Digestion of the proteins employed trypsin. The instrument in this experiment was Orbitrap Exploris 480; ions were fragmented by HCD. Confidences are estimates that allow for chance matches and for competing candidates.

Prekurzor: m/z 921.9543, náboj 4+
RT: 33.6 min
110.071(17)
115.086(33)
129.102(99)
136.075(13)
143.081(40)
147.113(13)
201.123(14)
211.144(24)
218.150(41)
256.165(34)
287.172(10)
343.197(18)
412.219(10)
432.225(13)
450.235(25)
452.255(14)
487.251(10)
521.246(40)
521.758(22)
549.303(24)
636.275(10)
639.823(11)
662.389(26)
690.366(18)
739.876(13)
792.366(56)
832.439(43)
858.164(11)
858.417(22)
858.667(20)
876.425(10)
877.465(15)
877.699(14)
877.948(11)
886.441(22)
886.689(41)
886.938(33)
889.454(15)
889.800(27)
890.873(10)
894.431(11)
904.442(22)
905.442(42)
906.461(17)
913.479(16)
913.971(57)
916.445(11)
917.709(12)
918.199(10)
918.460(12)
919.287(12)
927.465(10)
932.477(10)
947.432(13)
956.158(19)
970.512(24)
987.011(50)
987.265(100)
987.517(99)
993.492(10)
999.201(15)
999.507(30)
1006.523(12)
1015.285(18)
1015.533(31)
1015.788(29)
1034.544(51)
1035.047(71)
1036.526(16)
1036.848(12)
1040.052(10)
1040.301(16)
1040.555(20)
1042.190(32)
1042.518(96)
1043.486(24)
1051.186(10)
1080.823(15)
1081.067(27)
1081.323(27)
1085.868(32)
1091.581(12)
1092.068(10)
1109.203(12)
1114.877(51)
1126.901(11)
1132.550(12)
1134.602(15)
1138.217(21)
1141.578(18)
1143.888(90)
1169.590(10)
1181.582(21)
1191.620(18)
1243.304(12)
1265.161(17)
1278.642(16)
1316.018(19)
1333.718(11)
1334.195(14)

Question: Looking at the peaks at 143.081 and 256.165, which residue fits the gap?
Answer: Difference 113.084, in line with leucine or isoleucine (L/I) (residue mass 113.084).

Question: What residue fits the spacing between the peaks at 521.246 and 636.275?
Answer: The spacing comes out at 115.029. That corresponds to aspartate (D), residue mass 115.027.

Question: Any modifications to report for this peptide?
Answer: No.

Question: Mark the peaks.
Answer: {"y5": 521.246, "y6 +D": 636.275, "y8 +GV": 792.366, "y9 +L": 905.442, "y10 +H": 1042.518, "y10^2": 521.758, "y11 +V": 1141.578, "y12 +H": 1278.642, "y12^2": 639.823, "y14^2 +TV": 739.876, "y16^2 +GK": 832.439, "y17^2 +Y": 913.971, "y18^2 +L": 970.512, "y20^2 +GA": 1034.544, "y22^2 +SL": 1134.602, "y23^2 +N": 1191.620, "y24^2 +F": 1265.161, "y25^3 +H": 889.454, "y26^3 +E": 932.477, "y27^3 +A": 956.158, "y29^3 +EE": 1042.190, "y30^3 +M": 1085.868, "y31^3 +S": 1114.877, "y32^3 +S": 1143.888, "y32^4": 858.164, "y33^3 +L": 1181.582, "y33^4": 886.441, "b2 +AA": 143.081, "b3 +L": 256.165, "b4 +S": 343.197, "b26^3": 927.465, "b5-18": 412.219, "a2": 115.086, "p-17^4": 917.709, "int. LS": 201.123, "int. GKT": 287.172, "int. YGKT": 450.235, "imm(H)": 110.071, "imm(Y)": 136.075, "y32^4 isotope": 858.417, "y32^4 2nd isotope": 858.667, "y33^4 isotope": 886.689, "y33^4 2nd isotope": 886.938, "y20^2 isotope": 1035.047}

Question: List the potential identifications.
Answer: AALSSMEEAEHFNSLGALYGKTVHVHLGVDTGMGR
Estimated probability: 99%